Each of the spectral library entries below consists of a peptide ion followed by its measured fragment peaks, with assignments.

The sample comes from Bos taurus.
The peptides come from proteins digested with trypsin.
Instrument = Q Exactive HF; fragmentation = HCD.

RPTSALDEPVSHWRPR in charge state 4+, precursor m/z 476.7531
147.11:14
157.11:6 y1-H2O
157.13:15 int(AL-CO)
166.06:5
166.09:6
169.13:18 int(PV-CO)
175.12:26 y1
181.06:6
185.06:6
185.13:8 int(AL)
187.07:4
187.14:7
197.13:8 int(PV)
201.12:4 int(LD-CO)
216.51:6
216.54:31
217.08:6 int(DE-CO)
219.15:5
221.13:13
225.10:5 int(SH)
229.12:10 int(LD)
245.08:12 int(DE)
247.11:9
254.16:5 b2
255.15:5 y2-NH3
265.12:5
268.13:10 int(PTS-H2O)
272.17:14 y2
286.14:7 int(PTS)
291.16:6
304.12:12
355.21:4 b3
369.23:7
387.19:4 int(SALD)
390.23:9
419.72:13 y6(2+)
424.23:11 b4-H2O
442.24:15 b4
456.30:6
469.26:10 y7(2+)
485.28:32 a5
490.24:5
509.27:6 y8-NH3(2+)
513.28:100 b5
517.79:53 y8(2+)
548.25:6
553.30:6
554.30:9
565.35:9
566.35:9
572.76:6
573.30:10 y9-H2O(2+)
573.81:6
582.31:17 y9(2+)
597.33:9 y4-NH3
598.36:11
614.35:6 y4
626.37:24 b6
639.82:20 y10(2+)
667.38:7
704.36:9
741.39:47 b7
838.44:4 y6
870.43:6 b8
Probability correct: 99%

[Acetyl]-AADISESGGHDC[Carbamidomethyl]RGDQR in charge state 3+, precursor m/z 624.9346
143.08:9
147.11:15
159.08:7 int(AD-CO)
169.10:7
175.12:12 y1
185.09:22 b2
187.07:26 int(AD)
197.13:6
201.12:14 int(IS)
214.12:17
215.14:6
217.75:6
240.13:9
258.14:16
272.12:6 a3
276.16:18
285.16:13
286.15:6 y2-NH3
300.12:53 b3
303.18:100 y2
356.19:7
385.21:10 a4
387.19:8 int(ADIS)
396.18:10 y6(2+)
413.20:10 b4
489.19:6 int(DC[Carbamidomethyl]RG)
497.31:25
518.28:13
554.53:6
579.25:8 y10(2+)
607.31:6
615.82:6
616.32:7
622.76:19 y11(2+)
647.83:7
670.24:6
683.01:7
687.28:18 y12(2+)
696.41:9
706.69:7
721.79:6 y13-H2O(2+)
722.29:7 y13-NH3(2+)
730.80:80 y13(2+)
732.38:10
739.04:18
741.35:9
758.04:11
787.34:21 y14(2+)
791.36:10 y6
791.72:5
824.46:9
844.45:12
844.85:14 y15(2+)
845.34:9
880.37:7 y16(2+)
895.50:19
930.95:7
942.35:6
966.54:16
973.49:25
1037.57:5
1102.54:14
1158.42:23
1271.50:5
Probability correct: 99%